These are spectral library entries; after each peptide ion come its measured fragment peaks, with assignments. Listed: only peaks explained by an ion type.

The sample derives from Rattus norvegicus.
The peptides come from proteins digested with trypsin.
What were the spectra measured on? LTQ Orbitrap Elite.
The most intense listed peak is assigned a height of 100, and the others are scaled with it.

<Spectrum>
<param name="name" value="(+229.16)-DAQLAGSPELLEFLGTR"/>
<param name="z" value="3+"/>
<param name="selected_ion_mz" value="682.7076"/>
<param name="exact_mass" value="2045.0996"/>
<peaks>
  <pt x="101.071" int="17" assignment="Q immonium"/>
  <pt x="175.119" int="24" assignment="y1"/>
  <pt x="258.157" int="33" assignment="y2-18"/>
  <pt x="333.190" int="38" assignment="y3"/>
  <pt x="340.188" int="32" assignment="internal PEL"/>
  <pt x="416.236" int="25" assignment="b2"/>
  <pt x="544.294" int="100" assignment="b3"/>
  <pt x="593.347" int="40" assignment="y5"/>
  <pt x="629.386" int="22" assignment="a4"/>
  <pt x="657.383" int="75" assignment="b4"/>
  <pt x="722.383" int="58" assignment="y6"/>
  <pt x="728.423" int="26" assignment="b5"/>
  <pt x="785.449" int="55" assignment="b6"/>
  <pt x="835.479" int="51" assignment="y7"/>
  <pt x="854.469" int="41" assignment="b7-18"/>
  <pt x="872.479" int="48" assignment="b7"/>
  <pt x="948.568" int="45" assignment="y8"/>
  <pt x="1174.677" int="46" assignment="y10"/>
</peaks>
</Spectrum>
How sure: confident

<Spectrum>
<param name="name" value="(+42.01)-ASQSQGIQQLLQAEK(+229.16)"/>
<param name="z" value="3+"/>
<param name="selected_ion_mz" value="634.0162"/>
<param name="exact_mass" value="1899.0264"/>
<peaks>
  <pt x="101.071" int="48" assignment="Q immonium"/>
  <pt x="102.055" int="13" assignment="E immonium"/>
  <pt x="114.055" int="23" assignment="b1"/>
  <pt x="183.076" int="13" assignment="b2-18"/>
  <pt x="198.087" int="20" assignment="internal SQ-18"/>
  <pt x="200.103" int="29" assignment="internal QA"/>
  <pt x="201.087" int="14" assignment="b2"/>
  <pt x="214.155" int="11" assignment="internal IQ-28"/>
  <pt x="216.098" int="38" assignment="internal SQ"/>
  <pt x="230.170" int="47" assignment="cleaved tag"/>
  <pt x="242.149" int="31" assignment="internal IQ"/>
  <pt x="257.124" int="27" assignment="internal QQ"/>
  <pt x="299.172" int="11" assignment="internal QGI"/>
  <pt x="303.130" int="13" assignment="internal SQS"/>
  <pt x="311.135" int="35" assignment="b3-18"/>
  <pt x="329.147" int="18" assignment="b3"/>
  <pt x="343.706" int="11" assignment="y4-18(2+)"/>
  <pt x="376.276" int="67" assignment="y1"/>
  <pt x="386.205" int="12" assignment="internal SQGI"/>
  <pt x="398.167" int="10" assignment="b4-18"/>
  <pt x="416.179" int="10" assignment="b4"/>
  <pt x="427.232" int="18" assignment="internal QGIQ"/>
  <pt x="487.308" int="9" assignment="y2-18"/>
  <pt x="505.319" int="56" assignment="y2"/>
  <pt x="576.356" int="100" assignment="y3"/>
  <pt x="601.258" int="33" assignment="b6"/>
  <pt x="687.386" int="30" assignment="y4-17"/>
  <pt x="704.414" int="78" assignment="y4"/>
  <pt x="817.499" int="47" assignment="y5"/>
</peaks>
</Spectrum>
How sure: confident